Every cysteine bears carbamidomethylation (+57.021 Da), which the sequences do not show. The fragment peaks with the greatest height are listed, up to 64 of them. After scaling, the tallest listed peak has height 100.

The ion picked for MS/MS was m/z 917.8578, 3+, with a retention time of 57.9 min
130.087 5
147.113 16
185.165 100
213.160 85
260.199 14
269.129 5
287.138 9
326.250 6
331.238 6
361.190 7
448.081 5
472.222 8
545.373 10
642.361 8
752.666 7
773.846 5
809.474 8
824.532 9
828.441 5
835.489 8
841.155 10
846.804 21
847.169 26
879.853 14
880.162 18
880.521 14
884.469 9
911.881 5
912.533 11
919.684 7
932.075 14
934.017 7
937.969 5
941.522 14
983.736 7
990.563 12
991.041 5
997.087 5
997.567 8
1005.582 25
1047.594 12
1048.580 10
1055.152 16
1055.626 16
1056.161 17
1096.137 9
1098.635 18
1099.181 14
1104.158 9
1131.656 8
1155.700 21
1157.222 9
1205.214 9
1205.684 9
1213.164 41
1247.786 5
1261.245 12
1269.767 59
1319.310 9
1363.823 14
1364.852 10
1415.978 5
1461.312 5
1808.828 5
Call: IVLDNSVFSEHRNLQNLLILTAIK as its M+1 isotope
Confidence in the match: strong
Elemental formula: C124H208N34O36 | Intensity explained: 37% | Measured neutral mass: 2750.552 Da (M+1 peak) | Order not shown by the fragments: I1-V2, D4-N5, F8-I19, L20-T21
Marked peaks: 130.087: y1-NH3; 147.113: y1; 185.165: a2; 213.160: b2; 260.199: y2; 326.250: b3; 331.238: y3; 545.373: y5; 642.361: b6; 997.087: y17-NH3(2+); 1005.582: y17(2+); 1098.635: y19(2+); 1213.164: y21(2+)

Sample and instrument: The analysed material came from Homo sapiens. Cleaved with trypsin. Fragmentation method: HCD.